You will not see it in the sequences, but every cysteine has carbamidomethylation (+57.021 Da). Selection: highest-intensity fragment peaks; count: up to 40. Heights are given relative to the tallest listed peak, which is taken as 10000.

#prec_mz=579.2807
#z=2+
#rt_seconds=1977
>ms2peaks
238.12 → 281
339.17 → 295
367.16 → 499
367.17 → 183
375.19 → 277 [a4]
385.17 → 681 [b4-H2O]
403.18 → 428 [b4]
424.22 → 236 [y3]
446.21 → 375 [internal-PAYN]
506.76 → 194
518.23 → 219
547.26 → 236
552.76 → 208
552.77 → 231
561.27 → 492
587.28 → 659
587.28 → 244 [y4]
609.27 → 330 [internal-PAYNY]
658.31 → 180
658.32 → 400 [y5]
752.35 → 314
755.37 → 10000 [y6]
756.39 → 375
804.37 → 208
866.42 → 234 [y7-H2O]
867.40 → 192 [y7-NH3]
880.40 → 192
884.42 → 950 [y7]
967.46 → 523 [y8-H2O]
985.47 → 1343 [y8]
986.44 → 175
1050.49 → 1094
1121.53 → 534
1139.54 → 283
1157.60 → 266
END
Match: ATTEPAYNYK [99%]
Elemental formula: C52H76N12O18
Error: +5.9 ppm
Matched intensity: 69%
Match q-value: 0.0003
Precursor neutral mass: 1156.547 Da
Order not shown by the fragments: A1-T2, N8-K10

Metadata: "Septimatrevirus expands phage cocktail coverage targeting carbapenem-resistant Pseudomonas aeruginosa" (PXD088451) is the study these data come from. The proteins had been digested by trypsin. Spectra were acquired on timsTOF HT.